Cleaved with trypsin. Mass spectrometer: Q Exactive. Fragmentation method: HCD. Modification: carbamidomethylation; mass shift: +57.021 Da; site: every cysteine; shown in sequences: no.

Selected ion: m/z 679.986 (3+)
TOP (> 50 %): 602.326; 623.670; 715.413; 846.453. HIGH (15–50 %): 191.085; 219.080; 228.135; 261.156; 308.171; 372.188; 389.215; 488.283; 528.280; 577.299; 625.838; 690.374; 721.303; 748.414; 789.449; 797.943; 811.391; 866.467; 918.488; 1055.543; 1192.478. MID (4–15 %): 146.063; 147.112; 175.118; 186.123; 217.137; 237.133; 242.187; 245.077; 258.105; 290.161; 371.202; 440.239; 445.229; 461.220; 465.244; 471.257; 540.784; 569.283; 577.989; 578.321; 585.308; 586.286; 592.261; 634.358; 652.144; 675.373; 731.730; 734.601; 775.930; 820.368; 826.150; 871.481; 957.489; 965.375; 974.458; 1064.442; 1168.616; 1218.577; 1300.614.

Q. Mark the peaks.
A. 147.112 y1, 261.156 y2, 389.215 y3, 488.283 y4, 602.326 y5, 715.413 y6, 846.453 y7, 1218.577 y10, 219.080 b2, 592.261 b4, 721.303 b5, 820.368 b6, 1064.442 b8, 371.202 y3-18, 372.188 y3-17, 471.257 y4-17, 585.308 y5-17, 957.489 y8-17, 1300.614 y11-17, 191.085 a2, 228.135 internal LN, 245.077 internal DE, 461.220 internal SMK[+114.0429], 586.286 internal K[+114.0429]EVD

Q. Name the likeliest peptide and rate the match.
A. MSMK[+114.0429]EVDEQMLNVQNK
P(correct): 0.99